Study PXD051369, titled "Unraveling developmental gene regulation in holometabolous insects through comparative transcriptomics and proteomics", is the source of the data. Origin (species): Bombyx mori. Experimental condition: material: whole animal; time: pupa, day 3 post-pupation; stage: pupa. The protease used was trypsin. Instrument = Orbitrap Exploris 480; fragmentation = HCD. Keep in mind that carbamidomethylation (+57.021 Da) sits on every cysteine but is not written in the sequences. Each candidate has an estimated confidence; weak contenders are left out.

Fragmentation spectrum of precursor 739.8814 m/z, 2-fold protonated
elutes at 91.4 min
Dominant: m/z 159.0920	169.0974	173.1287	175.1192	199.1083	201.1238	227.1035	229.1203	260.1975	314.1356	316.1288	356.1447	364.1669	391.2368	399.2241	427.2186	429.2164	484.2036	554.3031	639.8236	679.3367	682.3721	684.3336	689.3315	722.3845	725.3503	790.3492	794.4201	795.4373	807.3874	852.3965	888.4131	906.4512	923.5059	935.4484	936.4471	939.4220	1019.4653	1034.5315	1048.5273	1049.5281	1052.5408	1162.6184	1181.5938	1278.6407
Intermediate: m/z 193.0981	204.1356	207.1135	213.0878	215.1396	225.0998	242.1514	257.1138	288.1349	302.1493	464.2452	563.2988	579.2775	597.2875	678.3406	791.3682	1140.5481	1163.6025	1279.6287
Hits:
* LSPEEQIQYMIK	confident, 99%
Modifications: none
Calculated monoisotopic mass: 1477.7487 Da
Mass error: -0.3 ppm
Protein: ATP-binding cassette sub-family D member 3 (A0A8R2R2F6)
Taxon: Bombyx mori
Measured neutral mass: 1477.748 Da
Annotation:
| m/z | ion |
|---|---|
| 1052.54 | y8 |
| 639.82 | y10^2 |
| 314.14 | int SPE |
| 1181.59 | y9 |
| 682.37 | y5 |
| 795.44 | y6 |
| 201.12 | b2 |
| 260.20 | y2 |
| 554.30 | y4 |
| 484.20 | int PEEQ |
| 1278.64 | y10 |
| 173.13 | a2 |
| 356.14 | int PEE |
| 923.51 | y7 |
| 427.22 | b4 |
| 725.35 | int PEEQIQ |
| 391.24 | y3 |
| 1034.53 | y8-H2O |
| 399.22 | a4 |
| 597.29 | int PEEQI |